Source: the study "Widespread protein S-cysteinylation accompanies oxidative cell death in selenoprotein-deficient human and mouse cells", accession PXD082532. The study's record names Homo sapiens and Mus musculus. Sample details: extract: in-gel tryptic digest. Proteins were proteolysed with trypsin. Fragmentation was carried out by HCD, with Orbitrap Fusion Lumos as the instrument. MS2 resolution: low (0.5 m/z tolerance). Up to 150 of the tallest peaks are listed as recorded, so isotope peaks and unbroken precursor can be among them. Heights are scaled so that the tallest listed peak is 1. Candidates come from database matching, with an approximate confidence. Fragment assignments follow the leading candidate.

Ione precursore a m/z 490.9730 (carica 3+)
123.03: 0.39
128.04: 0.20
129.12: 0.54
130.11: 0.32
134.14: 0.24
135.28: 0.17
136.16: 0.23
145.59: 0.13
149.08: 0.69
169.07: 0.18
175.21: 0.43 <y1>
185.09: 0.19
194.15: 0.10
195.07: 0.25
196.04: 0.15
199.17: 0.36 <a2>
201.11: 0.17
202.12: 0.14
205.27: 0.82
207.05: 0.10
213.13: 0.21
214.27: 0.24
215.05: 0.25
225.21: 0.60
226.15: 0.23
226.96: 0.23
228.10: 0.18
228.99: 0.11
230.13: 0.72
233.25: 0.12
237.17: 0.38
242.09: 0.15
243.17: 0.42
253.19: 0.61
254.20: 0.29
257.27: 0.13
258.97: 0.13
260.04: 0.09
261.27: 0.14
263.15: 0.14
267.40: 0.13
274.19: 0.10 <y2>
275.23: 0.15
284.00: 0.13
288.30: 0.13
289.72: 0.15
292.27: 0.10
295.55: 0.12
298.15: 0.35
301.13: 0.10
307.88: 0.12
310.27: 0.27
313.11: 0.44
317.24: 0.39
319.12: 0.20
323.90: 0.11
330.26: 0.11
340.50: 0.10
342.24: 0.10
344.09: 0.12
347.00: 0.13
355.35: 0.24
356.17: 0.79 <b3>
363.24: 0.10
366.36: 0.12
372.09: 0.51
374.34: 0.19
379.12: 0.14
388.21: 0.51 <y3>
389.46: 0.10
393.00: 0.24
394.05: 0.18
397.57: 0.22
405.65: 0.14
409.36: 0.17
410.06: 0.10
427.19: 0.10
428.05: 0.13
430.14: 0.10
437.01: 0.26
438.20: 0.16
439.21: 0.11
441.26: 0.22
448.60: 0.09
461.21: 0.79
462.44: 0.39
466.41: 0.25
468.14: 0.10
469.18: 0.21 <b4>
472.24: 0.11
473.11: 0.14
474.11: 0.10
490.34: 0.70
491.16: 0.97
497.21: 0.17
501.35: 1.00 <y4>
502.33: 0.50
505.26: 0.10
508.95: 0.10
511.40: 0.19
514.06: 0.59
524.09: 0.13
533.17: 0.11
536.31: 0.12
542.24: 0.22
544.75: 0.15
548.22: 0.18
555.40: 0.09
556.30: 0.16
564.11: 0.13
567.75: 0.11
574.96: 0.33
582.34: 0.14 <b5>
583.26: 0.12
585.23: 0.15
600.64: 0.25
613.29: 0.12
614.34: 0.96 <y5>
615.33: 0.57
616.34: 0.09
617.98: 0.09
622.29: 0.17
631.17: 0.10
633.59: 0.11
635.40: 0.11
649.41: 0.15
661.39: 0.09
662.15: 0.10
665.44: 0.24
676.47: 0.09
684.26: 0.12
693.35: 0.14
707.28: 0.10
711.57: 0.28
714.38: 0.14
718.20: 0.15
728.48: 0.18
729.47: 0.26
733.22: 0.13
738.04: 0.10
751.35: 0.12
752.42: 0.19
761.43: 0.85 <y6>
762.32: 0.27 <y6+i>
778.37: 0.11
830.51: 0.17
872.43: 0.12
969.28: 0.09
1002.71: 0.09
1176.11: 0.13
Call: ILEILQFILNVR (85%) / IIEILQFILNVR (15%)
PTMs: none
Theoretical neutral mass: 1469.8970 Da
Precursor error: +0.1 ppm
Share of listed intensity explained: 16%